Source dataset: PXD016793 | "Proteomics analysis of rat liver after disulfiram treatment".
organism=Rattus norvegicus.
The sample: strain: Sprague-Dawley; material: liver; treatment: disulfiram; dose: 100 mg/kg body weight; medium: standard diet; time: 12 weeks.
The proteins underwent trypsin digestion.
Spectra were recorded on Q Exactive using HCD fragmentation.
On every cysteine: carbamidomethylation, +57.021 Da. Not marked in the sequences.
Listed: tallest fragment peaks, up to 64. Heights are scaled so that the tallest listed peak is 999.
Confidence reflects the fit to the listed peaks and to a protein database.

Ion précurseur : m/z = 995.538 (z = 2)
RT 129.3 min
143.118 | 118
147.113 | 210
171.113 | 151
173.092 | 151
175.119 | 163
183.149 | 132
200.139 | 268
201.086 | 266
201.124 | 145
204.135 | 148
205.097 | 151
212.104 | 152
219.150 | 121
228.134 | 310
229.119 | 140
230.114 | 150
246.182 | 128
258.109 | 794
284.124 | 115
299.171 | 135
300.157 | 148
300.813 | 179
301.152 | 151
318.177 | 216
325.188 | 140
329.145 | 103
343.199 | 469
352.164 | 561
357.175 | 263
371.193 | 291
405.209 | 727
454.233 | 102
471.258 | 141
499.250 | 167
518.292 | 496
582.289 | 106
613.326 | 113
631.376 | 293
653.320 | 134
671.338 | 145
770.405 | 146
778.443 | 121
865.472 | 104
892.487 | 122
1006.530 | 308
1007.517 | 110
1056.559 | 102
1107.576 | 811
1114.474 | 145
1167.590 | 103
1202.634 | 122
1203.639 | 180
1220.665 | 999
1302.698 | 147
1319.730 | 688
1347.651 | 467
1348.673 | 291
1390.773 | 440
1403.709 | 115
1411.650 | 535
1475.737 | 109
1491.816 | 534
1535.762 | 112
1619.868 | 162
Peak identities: 143.118 [internal-GL-CO] | 147.113 [y1] | 171.113 [internal-GL] | 173.092 [a2] | 201.086 [b2] | 201.124 [internal-LS] | 204.135 [y2] | 230.114 [a3] | 258.109 [b3] | 299.171 [internal-GLQ] | 300.157 [internal-EGL] | 301.152 [y3-NH3] | 318.177 [y3] | 343.199 [a4] | 371.193 [b4] | 405.209 [y4] | 471.258 [a5] | 499.250 [b5] | 518.292 [y5] | 582.289 [b6-H2O] | 631.376 [y6] | 653.320 [b7-H2O] | 671.338 [b7] | 770.405 [b8] | 778.443 [y7] | 865.472 [b9-H2O] | 892.487 [y8] | 1006.530 [y9] | 1107.576 [y10] | 1203.639 [y11-NH3] | 1220.665 [y11] | 1302.698 [y12-NH3] | 1319.730 [y12] | 1390.773 [y13] | 1491.816 [y14] | 1619.868 [y15]
Candidates, best first:
1. AEGLQTAVLTNNFLLSNGK (99%)
Elemental formula: C87H144N24O29; Calculated mass: 1989.0531 Da; Intensity explained: 66%; Bonds covered: 17 of 18; Precursor neutral mass: 1989.061 Da; Order taken from the database: A1-E2